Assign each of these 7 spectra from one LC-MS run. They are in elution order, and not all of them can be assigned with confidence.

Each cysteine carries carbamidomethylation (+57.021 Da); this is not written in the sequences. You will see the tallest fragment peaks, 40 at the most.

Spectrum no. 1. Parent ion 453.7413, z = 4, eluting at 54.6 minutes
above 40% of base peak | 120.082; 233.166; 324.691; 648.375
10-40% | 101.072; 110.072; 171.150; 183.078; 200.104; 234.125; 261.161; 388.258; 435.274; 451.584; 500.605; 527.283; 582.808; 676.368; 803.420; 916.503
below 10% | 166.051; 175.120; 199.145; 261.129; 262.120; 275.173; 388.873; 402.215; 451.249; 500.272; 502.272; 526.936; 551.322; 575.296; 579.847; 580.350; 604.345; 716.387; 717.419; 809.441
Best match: AQNFGLQHLSSGHFLR
ID confidence: 0.99
Other candidates: none close
Precursor mass error: +7.4 ppm
Bonds covered: 9 of 15
Order not fixed by the main ion series: A1-Q2, G5-Q7, S11-H13, F14-L15
Fragment matches: 101.072 is imm. Q, 110.072 is imm. H, 120.082 is imm. F, 175.120 is y(1), 183.078 is b(2)-NH3, 200.104 is b(2), 233.166 is internal-FL-CO, 234.125 is internal-NF-CO, 261.161 is internal-FL, 262.120 is internal-NF, 402.215 is y(7) 2+, 435.274 is y(3), 451.249 is y(12) 3+, 451.584 is y(12) 3+ isotope, 500.272 is y(13) 3+, 500.605 is y(13) 3+ isotope, 527.283 is y(9) 2+, 582.808 is y(10)-NH3 2+, 676.368 is y(12) 2+, 716.387 is y(6), 803.420 is y(7), 916.503 is y(8)

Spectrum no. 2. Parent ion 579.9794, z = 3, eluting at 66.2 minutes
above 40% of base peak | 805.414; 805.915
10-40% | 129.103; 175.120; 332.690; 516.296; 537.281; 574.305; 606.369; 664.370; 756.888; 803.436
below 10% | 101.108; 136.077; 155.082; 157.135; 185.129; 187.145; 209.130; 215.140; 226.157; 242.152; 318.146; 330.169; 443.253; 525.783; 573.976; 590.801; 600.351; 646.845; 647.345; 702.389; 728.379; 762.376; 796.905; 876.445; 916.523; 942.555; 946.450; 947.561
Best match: KPGYLEATVDWFRR
ID confidence: 0.99
Other candidates: none close
Precursor mass error: +9.5 ppm
Bonds covered: 7 of 13
Order not fixed by the main ion series: L5-E6, A7-D10, W11-R13
Fragment matches: 101.108 is a(1), 136.077 is imm. Y, 155.082 is internal-PG, 175.120 is y(1), 209.130 is b(2)-NH3, 226.157 is b(2), 318.146 is internal-PGY, 332.690 is y(4) 2+, 525.783 is y(8) 2+, 537.281 is y(13) 3+, 573.976 is parent-H2O 3+, 574.305 is parent-NH3 3+, 646.845 is y(10) 2+, 647.345 is y(4)-NH3, 664.370 is y(4), 728.379 is y(11) 2+, 756.888 is y(12) 2+, 762.376 is y(5)-NH3, 796.905 is y(13)-NH3 2+, 805.414 is y(13) 2+, 805.915 is y(13) 2+ isotope

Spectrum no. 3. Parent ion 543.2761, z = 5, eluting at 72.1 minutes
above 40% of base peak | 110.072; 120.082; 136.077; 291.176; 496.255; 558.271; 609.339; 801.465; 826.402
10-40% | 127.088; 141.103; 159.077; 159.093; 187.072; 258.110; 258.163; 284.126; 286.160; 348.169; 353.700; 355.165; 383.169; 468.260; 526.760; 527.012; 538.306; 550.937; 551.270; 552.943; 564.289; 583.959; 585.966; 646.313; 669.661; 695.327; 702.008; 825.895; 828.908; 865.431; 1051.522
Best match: ASSHLLPADAVYDHALWGLHGYYR
ID confidence: 0.90
Other candidates: none close
Precursor mass error: +7.2 ppm
Bonds covered: 11 of 23
Order not fixed by the main ion series: A1-S2, S3-H4, A8-A10, Y12-L16, G18-L19, G21-R24
Fragment matches: 110.072 is imm. H, 136.077 is imm. Y, 159.077 is b(2), 159.093 is imm. W, 187.072 is internal-AD, 258.110 is internal-ADA, 284.126 is internal-PAD, 348.169 is y(5) 2+, 353.700 is b(7) 2+, 355.165 is internal-PADA, 383.169 is b(4), 468.260 is a(5), 496.255 is b(5), 550.937 is y(13) 3+, 551.270 is y(13) 3+ isotope, 558.271 is y(4), 583.959 is y(14) 3+, 609.339 is b(6), 669.661 is y(17) 3+, 695.327 is y(5), 702.008 is y(18) 3+, 825.895 is y(13) 2+, 826.402 is y(13) 2+ isotope, 865.431 is y(7), 1051.522 is y(8)

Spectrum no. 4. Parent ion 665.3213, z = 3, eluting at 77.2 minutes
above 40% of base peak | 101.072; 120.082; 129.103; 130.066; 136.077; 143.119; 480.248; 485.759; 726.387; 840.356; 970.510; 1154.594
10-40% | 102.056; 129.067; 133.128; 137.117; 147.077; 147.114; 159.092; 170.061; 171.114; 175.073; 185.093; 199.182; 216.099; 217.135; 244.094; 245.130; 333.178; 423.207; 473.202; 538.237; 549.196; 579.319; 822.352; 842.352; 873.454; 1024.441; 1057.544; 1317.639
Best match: SSQDMKYPSPFFVFGEK
ID confidence: 0.99
Other candidates: none close
Precursor mass error: +6.5 ppm
Bonds covered: 11 of 16
Order not fixed by the main ion series: Q3-M5, K6-Y7, G15-E16
Fragment matches: 101.072 is imm. Q, 102.056 is imm. E, 120.082 is imm. F, 129.103 is y(1)-H2O, 130.066 is y(2)-NH3 2+, 136.077 is imm. Y, 147.077 is a(2), 147.114 is y(1), 175.073 is b(2), 185.093 is internal-PS, 216.099 is internal-SQ, 217.135 is internal-PF-CO, 244.094 is internal-QD, 245.130 is internal-PF, 333.178 is y(3), 423.207 is internal-MKY, 480.248 is y(4), 485.759 is y(8) 2+, 538.237 is internal-DMKY, 549.196 is b(5), 579.319 is y(5), 726.387 is y(6), 822.352 is b(7)-H2O, 840.356 is b(7), 873.454 is y(7), 970.510 is y(8), 1024.441 is b(9), 1057.544 is y(9), 1154.594 is y(10)

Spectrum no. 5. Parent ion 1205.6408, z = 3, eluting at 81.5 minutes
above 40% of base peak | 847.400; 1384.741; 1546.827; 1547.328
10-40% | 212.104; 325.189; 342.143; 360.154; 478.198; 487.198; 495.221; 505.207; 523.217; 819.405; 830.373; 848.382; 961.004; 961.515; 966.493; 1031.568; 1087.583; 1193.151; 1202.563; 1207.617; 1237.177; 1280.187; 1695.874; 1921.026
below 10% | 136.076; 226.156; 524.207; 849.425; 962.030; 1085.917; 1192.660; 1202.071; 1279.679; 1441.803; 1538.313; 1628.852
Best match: SSGGAYPNIPLSSPLPGVPKPVFATVDGQEKFETK
ID confidence: 0.90
Other candidates: none close
Precursor mass error: +9.3 ppm
Bonds covered: 9 of 34
Order not fixed by the main ion series: S1-A5, P7-I9, P10-L11, P14-L15, P16-V18, P19-K20, P21-D27, G28-K35
Fragment matches: 136.076 is imm. Y, 212.104 is internal-PN, 226.156 is internal-PK, 325.189 is internal-PNI, 342.143 is b(5)-H2O, 360.154 is b(5), 495.221 is a(6), 505.207 is b(6)-H2O, 523.217 is b(6), 819.405 is a(9), 830.373 is b(9)-NH3, 847.400 is b(9), 961.004 is y(17) 2+, 966.493 is y(8), 1087.583 is y(20) 2+, 1192.660 is y(22) 2+, 1193.151 is y(22) 2+ isotope, 1279.679 is y(24) 2+, 1280.187 is y(24) 2+ isotope, 1384.741 is y(26) 2+, 1538.313 is y(29)-NH3 2+, 1546.827 is y(29) 2+, 1547.328 is y(29) 2+ isotope, 1695.874 is y(15), 1921.026 is y(17)

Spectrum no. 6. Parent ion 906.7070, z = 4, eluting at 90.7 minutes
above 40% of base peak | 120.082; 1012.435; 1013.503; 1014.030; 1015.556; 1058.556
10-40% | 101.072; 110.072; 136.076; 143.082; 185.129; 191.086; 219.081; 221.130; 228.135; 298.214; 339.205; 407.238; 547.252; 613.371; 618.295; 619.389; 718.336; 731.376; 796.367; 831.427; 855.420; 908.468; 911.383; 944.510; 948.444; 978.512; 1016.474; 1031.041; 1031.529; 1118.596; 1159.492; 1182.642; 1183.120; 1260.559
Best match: KSSQSEALLNITNNGIHFAPLQTFTDEEMM(+15.99)IK
ID confidence: 0.70
Other candidates: KSSQSEALLNITNNGIHFAPLQTFTDEEM(+15.99)MIK [0.20]
These differ only in where the modification sits.
Fragment matches, taking the likeliest candidate: 101.072 is imm. Q, 110.072 is imm. H, 120.082 is imm. F, 143.082 is b(3)-H2O 2+, 185.129 is internal-AL, 228.135 is internal-LN, 298.214 is internal-ALL, 339.205 is internal-PLQ, 407.238 is y(3), 718.336 is b(7), 796.367 is y(6), 831.427 is b(8), 911.383 is y(7), 944.510 is b(9), 948.444 is y(8)-CH4SO, 1012.435 is y(8), 1013.503 is b(19) 2+, 1058.556 is b(10), 1118.596 is b(21) 2+, 1159.492 is y(9), 1182.642 is b(22) 2+, 1260.559 is y(10)

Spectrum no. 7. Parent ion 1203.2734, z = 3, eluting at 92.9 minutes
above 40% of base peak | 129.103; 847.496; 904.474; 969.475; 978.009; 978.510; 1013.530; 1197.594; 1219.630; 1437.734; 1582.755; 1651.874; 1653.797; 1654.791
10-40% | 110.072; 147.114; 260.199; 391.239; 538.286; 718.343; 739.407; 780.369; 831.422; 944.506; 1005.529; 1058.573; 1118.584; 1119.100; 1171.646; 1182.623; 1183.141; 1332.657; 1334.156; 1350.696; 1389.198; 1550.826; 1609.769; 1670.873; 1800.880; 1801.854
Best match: KSSQSEALLNITNNGIHFAPLQTFTDEEMMIK
ID confidence: 0.90
Other candidates: none close
Precursor mass error: +7.9 ppm
Bonds covered: 14 of 31
Order not fixed by the main ion series: K1-A7, N10-I11, T12-I16, P20-L21, T23-D26, E27-M29
Fragment matches: 110.072 is imm. H, 129.103 is y(1)-H2O, 147.114 is y(1), 260.199 is y(2), 391.239 is y(3), 718.343 is b(7), 780.369 is y(6), 831.422 is b(8), 904.474 is b(17) 2+, 944.506 is b(9), 969.475 is y(16) 2+, 978.009 is b(18) 2+, 978.510 is b(18) 2+ isotope, 1013.530 is b(19) 2+, 1118.584 is b(21) 2+, 1171.646 is b(11), 1182.623 is b(22) 2+, 1197.594 is parent-NH3 3+, 1332.657 is y(23) 2+, 1389.198 is y(24) 2+, 1582.755 is y(13), 1653.797 is y(14), 1654.791 is y(14) isotope, 1670.873 is b(16), 1800.880 is y(15)

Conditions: Source species: Homo sapiens. Sample conditions: extract: whole proteome; method: triplex SILAC (light/medium/heavy), basic reversed-phase fractionation, Q Exactive; silac mix: light DMSO, medium lenalidomide 1 uM, heavy lenalidomide 10 uM; fraction: 22. Tandem mass spectra were obtained by HCD.